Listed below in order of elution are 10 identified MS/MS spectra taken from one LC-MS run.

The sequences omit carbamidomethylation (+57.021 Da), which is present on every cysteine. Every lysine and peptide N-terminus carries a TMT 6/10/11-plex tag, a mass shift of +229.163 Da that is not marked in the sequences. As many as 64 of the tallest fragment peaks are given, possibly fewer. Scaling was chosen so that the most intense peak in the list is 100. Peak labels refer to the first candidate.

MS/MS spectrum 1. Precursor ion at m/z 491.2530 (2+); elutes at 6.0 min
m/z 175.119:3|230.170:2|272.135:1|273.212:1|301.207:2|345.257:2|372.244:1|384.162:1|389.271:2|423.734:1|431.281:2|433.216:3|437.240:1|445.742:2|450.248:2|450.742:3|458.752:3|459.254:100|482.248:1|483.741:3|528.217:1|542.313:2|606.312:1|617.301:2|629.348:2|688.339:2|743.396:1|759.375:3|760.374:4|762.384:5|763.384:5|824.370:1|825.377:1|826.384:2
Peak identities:
175.119 y1
230.170 whole tag
272.135 y2-NH3
273.212 a1
301.207 b1
372.244 b2
431.281 a3
459.254 p-CH4SO 2+
482.248 p-H2O 2+
542.313 b4-CH4SO
606.312 b4
617.301 y6-CH4SO
629.348 b5-CH4SO
Putative peptide: AASM(+15.99)SNR
Conf.: 0.90
PTMs: oxidation on M4
Precursor error: +0.2 ppm
Bond coverage: 4 of 6
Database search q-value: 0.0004
Species: Homo sapiens

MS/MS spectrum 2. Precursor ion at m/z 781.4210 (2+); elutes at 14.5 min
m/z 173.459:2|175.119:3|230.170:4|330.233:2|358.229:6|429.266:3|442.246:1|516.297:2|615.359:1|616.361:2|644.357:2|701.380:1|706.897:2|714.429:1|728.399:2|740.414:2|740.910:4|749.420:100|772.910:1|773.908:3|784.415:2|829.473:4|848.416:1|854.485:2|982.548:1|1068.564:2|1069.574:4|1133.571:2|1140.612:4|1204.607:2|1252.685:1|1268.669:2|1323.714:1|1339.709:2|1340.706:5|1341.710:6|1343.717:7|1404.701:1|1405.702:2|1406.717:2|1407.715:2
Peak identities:
175.119 y1
230.170 whole tag
330.233 a1
358.229 b1
429.266 b2
516.297 b3
615.359 y6
616.361 a4
644.357 b4
701.380 b5
714.429 y7
749.420 p-CH4SO 2+
772.910 p-NH3 2+
784.415 b6-CH4SO
848.416 b6
854.485 y9-CH4SO
982.548 y10-CH4SO
1068.564 b9-CH4SO
1069.574 y11-CH4SO
1133.571 y11
1140.612 y12-CH4SO
1204.607 y12
1252.685 b11-CH4SO
1323.714 b12-CH4SO
Putative peptide: QASQGM(+15.99)VGQLAAR
Conf.: 0.90
PTMs: oxidation on M6
Precursor error: +1.9 ppm
Bond coverage: 8 of 12
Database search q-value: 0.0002
Species: Homo sapiens

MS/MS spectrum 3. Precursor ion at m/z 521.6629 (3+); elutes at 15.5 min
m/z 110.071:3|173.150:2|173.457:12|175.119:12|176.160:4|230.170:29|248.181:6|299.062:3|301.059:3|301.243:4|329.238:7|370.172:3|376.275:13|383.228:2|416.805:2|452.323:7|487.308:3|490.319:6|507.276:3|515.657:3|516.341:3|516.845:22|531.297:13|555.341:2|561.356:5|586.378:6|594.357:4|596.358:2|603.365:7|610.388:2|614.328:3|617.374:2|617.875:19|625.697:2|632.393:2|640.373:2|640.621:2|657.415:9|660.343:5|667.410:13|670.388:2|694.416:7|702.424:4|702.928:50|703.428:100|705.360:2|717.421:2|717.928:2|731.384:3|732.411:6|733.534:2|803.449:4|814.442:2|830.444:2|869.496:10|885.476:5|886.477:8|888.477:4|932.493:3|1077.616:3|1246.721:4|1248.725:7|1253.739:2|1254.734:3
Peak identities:
230.170 whole tag
301.243 a1
329.238 b1
376.275 y1
416.805 y3 2+
452.323 y4 2+
515.657 p-H2O 3+
516.845 y5 2+
531.297 b3
594.357 b7 2+
617.875 y7 2+
660.343 b4
731.384 b5
733.534 y2
830.444 b6
Putative peptide: VSDEAVKK
Conf.: 0.99
PTMs: only the fixed ones
Precursor error: +1.3 ppm
Bond coverage: 6 of 7
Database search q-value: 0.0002
Species: Homo sapiens
Probably mixed in: GSLVAPDR (2+), giving y1 175.119, b3 487.308, b4 586.378, b5 657.415, y6 670.388, b7 869.496

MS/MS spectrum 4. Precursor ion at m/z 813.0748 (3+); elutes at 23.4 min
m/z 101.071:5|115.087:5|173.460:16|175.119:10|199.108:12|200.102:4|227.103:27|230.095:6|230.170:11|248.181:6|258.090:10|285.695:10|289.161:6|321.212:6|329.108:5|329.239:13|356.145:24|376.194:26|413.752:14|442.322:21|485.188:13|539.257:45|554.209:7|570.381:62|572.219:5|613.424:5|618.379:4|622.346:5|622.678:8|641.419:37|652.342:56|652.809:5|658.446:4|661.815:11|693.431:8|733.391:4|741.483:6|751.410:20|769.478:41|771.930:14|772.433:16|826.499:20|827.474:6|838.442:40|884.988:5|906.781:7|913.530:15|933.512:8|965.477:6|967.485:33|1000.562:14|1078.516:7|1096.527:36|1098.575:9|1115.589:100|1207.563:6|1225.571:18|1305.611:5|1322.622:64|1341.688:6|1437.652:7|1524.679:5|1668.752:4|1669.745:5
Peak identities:
101.071 immonium Q
175.119 y1
199.108 PE-CO internal
200.102 QA internal
227.103 PE internal
230.170 whole tag
289.161 y2
329.239 b1
356.145 PEE internal
376.194 y3
442.322 b2
485.188 PEEE internal
539.257 y4
570.381 b3
572.219 PEEES internal
613.424 a4
641.419 b4
652.342 y5
652.809 y11-H2O 2+
661.815 y11 2+
741.483 a5
751.410 y6
769.478 b5
826.499 b6
838.442 y7
913.530 b7
967.485 y8
1000.562 b8
1078.516 y9-H2O
1096.527 y9
1115.589 b9
1207.563 y10-H2O
1225.571 y10
1322.622 y11
1341.688 b11
1437.652 y12
1524.679 y13
Putative peptide: VLQAQGSSDPEEESVLYSNR
Conf.: 0.99
PTMs: only the fixed ones
Precursor error: +2.2 ppm
Bond coverage: 19 of 19
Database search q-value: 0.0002
Species: Homo sapiens

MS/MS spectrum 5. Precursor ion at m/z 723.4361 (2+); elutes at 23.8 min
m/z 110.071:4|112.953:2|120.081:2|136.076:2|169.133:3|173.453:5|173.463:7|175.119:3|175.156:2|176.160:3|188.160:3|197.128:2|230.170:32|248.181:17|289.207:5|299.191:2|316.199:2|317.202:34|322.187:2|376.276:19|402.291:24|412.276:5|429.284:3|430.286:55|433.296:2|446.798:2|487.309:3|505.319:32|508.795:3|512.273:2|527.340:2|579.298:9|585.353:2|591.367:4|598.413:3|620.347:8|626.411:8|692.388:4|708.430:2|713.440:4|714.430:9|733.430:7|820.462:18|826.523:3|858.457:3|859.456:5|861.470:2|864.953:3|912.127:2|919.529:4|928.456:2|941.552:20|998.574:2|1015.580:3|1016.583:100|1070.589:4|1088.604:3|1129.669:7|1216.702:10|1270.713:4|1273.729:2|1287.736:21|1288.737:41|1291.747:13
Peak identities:
169.133 PV-CO internal
197.128 PV internal
230.170 whole tag
289.207 a1
317.202 b1
376.276 y1
402.291 a2
412.276 b2-H2O
430.286 b2
487.309 y2-H2O
505.319 y2
508.795 y7 2+
512.273 PVSLD internal
527.340 b3
598.413 a4
620.347 y3
626.411 b4
713.440 b5
714.430 p-H2O 2+
733.430 y4
820.462 y5
826.523 b6
919.529 y6
941.552 b7
998.574 y7-H2O
1016.583 y7
1070.589 b8
1129.669 y8
Putative peptide: SIPVSLDEK
Conf.: 0.99
PTMs: only the fixed ones
Precursor error: +2.3 ppm
Bond coverage: 8 of 8
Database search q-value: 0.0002
Species: Homo sapiens

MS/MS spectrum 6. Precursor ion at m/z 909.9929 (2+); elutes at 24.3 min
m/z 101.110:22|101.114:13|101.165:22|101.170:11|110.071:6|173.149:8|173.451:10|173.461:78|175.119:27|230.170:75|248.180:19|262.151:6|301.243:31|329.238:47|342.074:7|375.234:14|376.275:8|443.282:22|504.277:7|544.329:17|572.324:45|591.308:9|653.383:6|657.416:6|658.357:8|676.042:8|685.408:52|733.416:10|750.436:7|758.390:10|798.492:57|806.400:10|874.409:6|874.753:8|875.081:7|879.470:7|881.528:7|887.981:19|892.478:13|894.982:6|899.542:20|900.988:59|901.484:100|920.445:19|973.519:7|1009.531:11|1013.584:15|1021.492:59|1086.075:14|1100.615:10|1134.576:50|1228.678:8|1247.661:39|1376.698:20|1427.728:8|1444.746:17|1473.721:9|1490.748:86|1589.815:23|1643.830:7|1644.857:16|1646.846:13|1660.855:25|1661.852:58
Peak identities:
175.119 y1
230.170 whole tag
262.151 y2
301.243 a1
329.238 b1
375.234 y3
443.282 b2
504.277 y4
544.329 a3
572.324 b3
591.308 y5
657.416 a4
685.408 b4
798.492 b5
806.400 y7
881.528 b6-H2O
899.542 b6
900.988 p-H2O 2+
901.484 p-NH3 2+
920.445 y8
1013.584 b7
1021.492 y9
1100.615 b8
1134.576 y10
1228.678 b9
1247.661 y11
1376.698 y12
1427.728 b11-NH3
1444.746 b11
1473.721 y13-NH3
1490.748 y13
1644.857 b13
Putative peptide: VNELITNSQSEISR
Conf.: 0.99
PTMs: only the fixed ones
Precursor error: +1.5 ppm
Bond coverage: 13 of 13
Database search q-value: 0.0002
Species: Homo sapiens

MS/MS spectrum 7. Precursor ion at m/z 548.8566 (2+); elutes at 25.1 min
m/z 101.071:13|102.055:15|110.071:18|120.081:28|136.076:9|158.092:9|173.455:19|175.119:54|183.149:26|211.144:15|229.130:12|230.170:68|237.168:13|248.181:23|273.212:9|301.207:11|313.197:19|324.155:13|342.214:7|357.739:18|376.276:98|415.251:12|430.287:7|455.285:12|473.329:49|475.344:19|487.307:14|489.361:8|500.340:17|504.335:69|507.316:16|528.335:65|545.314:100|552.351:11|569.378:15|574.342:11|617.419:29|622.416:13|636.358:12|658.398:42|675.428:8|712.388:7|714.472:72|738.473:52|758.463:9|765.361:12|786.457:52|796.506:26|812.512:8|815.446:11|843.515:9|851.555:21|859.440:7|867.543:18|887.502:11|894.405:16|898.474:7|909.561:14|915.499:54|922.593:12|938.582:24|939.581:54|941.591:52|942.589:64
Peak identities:
158.092 y1-NH3
175.119 y1
229.130 y2-NH3
230.170 whole tag
273.212 a1
301.207 b1
342.214 y3-NH3
415.251 b3
500.340 a4
528.335 b4
552.351 y5-NH3
569.378 y5
738.473 b6
796.506 y8
851.555 b7
922.593 b8
Putative peptide: AGGIPLLAR
Conf.: 0.99
PTMs: only the fixed ones
Precursor error: +1.8 ppm
Bond coverage: 6 of 8
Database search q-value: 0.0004
Species: Homo sapiens

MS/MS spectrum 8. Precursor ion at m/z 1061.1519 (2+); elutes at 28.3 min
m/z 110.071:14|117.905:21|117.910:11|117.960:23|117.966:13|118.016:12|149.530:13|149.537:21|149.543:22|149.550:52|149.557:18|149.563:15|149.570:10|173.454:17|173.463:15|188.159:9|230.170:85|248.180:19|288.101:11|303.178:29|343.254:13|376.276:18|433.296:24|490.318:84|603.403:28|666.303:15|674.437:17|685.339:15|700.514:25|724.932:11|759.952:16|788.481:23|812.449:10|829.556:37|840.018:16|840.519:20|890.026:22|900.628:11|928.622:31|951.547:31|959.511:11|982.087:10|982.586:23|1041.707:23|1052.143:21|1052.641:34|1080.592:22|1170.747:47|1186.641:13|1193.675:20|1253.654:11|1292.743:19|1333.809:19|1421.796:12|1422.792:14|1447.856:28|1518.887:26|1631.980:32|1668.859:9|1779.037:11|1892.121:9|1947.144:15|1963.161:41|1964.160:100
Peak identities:
230.170 whole tag
343.254 b1
376.276 y1
433.296 y2
490.318 y3
603.403 y4
674.437 y5
700.514 b2
759.952 b9 2+
788.481 y6
829.556 b3
890.026 y12 2+
900.628 a4
928.622 b4
951.547 y7
1041.707 b5
1052.143 p-H2O 2+
1052.641 p-NH3 2+
1080.592 y8
1170.747 b6
1193.675 y9
1292.743 y10
1333.809 b7
1421.796 y11
1422.792 y11 iso1
1447.856 b8
1518.887 b9
1631.980 b10
1779.037 y12
Putative peptide: LKEVLEYNAIGGK
Conf.: 0.99
PTMs: only the fixed ones
Precursor error: +3.7 ppm
Bond coverage: 12 of 12
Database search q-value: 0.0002
Species: Homo sapiens

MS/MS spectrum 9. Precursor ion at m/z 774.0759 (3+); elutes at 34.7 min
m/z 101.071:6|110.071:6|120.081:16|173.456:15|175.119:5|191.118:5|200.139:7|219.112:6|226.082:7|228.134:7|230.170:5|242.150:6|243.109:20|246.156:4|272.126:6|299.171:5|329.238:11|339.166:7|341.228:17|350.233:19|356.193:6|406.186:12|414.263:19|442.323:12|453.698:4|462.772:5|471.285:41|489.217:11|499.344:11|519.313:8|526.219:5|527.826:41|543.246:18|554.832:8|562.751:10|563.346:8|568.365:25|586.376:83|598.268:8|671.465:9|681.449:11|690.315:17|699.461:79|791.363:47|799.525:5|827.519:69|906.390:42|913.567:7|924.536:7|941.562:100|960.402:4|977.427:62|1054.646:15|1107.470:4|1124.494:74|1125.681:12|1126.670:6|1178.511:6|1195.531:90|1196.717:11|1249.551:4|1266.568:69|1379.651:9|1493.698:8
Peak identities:
101.071 immonium Q
110.071 immonium H
120.081 immonium F
175.119 y1
191.118 AF-CO internal
200.139 NL-CO internal
219.112 AF internal
228.134 NL internal
230.170 whole tag
242.150 LQ internal
243.109 QN internal
246.156 y2
272.126 y4 2+
299.171 NLA internal
329.238 b1
356.193 LQN internal
406.186 y3
442.323 b2
453.698 y7 2+
489.217 y8 2+
499.344 b3
526.219 y4-NH3
543.246 y4
562.751 y9 2+
568.365 b4-H2O
586.376 b4
598.268 y10 2+
671.465 a5
681.449 b5-H2O
690.315 y5
699.461 b5
791.363 y6
799.525 a6
827.519 b6
906.390 y7
913.567 a7
924.536 b7-NH3
941.562 b7
960.402 y8-NH3
977.427 y8
1054.646 b8
1107.470 y9-NH3
1124.494 y9
1125.681 b9
1178.511 y10-NH3
1195.531 y10
1196.717 b10
1249.551 y11-NH3
1266.568 y11
1379.651 y12
1493.698 y13
Putative peptide: VLGSLQNLAAFADTFHCAR
Conf.: 0.99
PTMs: only the fixed ones
Precursor error: +2.7 ppm
Bond coverage: 18 of 18
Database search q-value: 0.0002
Species: Homo sapiens

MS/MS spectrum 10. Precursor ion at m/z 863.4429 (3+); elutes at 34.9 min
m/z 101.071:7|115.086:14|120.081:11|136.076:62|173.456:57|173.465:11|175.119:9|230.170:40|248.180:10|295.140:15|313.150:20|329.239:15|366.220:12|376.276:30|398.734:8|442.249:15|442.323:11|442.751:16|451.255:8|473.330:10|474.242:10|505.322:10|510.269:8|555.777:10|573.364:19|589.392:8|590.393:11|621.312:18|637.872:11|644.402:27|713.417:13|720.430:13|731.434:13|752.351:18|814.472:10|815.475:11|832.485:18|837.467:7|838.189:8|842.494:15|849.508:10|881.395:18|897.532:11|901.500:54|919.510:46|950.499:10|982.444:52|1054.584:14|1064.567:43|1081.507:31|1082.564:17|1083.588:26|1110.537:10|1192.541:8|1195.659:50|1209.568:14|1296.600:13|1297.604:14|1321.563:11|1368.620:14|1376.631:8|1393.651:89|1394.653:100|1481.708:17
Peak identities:
101.071 immonium Q
120.081 immonium F
136.076 immonium Y
175.119 y1
230.170 whole tag
295.140 PSQ-H2O internal
313.150 PSQ internal
329.239 b1
442.323 b2
474.242 y4
573.364 b3
621.312 y5
644.402 b4
713.417 b5-H2O
731.434 b5
752.351 y6
814.472 b6-H2O
832.485 b6
881.395 y7
901.500 b7-H2O
919.510 b7
982.444 y8
1054.584 a8
1064.567 b8-H2O
1081.507 y9
1082.564 b8
1192.541 y10-NH3
1195.659 b9
1209.568 y10
1296.600 y11
1297.604 y11 iso1
1376.631 y12-NH3
1393.651 y12
1394.653 y12 iso1
Putative peptide: VLMASTSYLPSQVTEMFNQGR
Conf.: 0.99
PTMs: only the fixed ones
Precursor error: +3.5 ppm
Bond coverage: 18 of 20
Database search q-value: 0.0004
Species: Homo sapiens

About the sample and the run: Organism of origin: Homo sapiens. Recorded for this sample: material: sperm from semen; clinical group: normal. enzyme=trypsin. These are HCD spectra acquired on Orbitrap Fusion.